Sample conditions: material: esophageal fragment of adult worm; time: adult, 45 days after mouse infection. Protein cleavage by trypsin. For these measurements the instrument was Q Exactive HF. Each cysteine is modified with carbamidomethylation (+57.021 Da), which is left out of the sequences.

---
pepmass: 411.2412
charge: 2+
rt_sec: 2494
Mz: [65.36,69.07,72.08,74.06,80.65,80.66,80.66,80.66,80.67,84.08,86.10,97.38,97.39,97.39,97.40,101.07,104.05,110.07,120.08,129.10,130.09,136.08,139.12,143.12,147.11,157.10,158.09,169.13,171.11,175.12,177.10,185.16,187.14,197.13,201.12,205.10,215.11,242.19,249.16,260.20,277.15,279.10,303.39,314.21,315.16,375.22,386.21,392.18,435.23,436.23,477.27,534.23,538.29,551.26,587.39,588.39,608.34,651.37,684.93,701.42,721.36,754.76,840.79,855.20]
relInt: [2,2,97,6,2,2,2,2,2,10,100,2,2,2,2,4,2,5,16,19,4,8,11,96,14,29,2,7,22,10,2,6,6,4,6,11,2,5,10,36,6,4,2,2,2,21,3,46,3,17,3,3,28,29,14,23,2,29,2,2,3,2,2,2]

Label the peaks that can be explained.
ion	m/z
y1 +K	147.11
y2 +L	260.20
y3 +D	375.22
y4 +Y	538.29
y5 +L	651.37
b2 +AV	171.11
y1-H2O	129.10
y1-NH3	130.09
y2-H2O	242.19
a2	143.12
int(LY-CO)	249.16
int(LY)	277.15
int(YD)	279.10
int(LYD)	392.18
Imm-V	72.08
Imm-K-NH3	84.08
Imm-L/I	86.10
Imm-Y	136.08

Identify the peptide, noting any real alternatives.
AVLYDLK [0.95]